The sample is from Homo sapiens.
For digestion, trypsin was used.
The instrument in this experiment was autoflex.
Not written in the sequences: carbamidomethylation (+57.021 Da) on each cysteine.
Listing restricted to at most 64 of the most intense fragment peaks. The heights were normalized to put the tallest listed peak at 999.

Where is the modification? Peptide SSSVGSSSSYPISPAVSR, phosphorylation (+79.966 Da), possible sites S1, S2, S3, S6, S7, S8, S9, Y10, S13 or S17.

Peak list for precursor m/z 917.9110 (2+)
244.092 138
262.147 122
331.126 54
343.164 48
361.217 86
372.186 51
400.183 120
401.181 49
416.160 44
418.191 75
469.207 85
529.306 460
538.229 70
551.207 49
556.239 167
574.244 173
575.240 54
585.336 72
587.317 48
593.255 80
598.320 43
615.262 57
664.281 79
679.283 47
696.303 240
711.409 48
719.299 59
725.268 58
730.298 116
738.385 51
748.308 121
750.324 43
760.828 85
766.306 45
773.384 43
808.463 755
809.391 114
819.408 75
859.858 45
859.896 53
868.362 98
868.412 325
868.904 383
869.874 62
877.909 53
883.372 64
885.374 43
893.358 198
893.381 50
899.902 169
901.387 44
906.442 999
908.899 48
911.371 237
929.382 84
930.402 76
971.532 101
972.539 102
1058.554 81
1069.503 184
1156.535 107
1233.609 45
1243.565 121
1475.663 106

There is a fit between y6 at 696.303, y7 at 809.391 and y8 at 906.442 and S13, and none between y6 at 696.303, y7 at 809.391 and y8 at 906.442 and Y10. The signal assigned to y6 at 696.303, y8 at 906.442 and y9 at 1069.503 is compatible with S13 and not with S9. Agreement with y2 at 262.147, y3 at 361.217 and y5 at 529.306 is found for S13 but not for S17. SSSVGSSSSYPIS(+79.97)PAVSR, with S13 as the site.

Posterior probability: 99%
Ions assigned: b3-H2O 244.092 | y2 262.147 | b4-H2O 343.164 | y3 361.217 | b5-H2O 400.183 | b5 418.191 | y5 529.306 | b7-H2O 574.244 | b8 679.283 | y6 696.303 | y7-H3PO4 711.409 | b9-H2O 748.308 | y8-H3PO4 808.463 | y7 809.391 | a10 901.387 | y8 906.442 | p-H2O 2+ 908.899 | b10-H2O 911.371 | b10 929.382 | y9-H3PO4 971.532 | y9-H3PO4 13C 972.539 | y10-H3PO4 1058.554 | y9 1069.503 | y10 1156.535 | y11 1243.565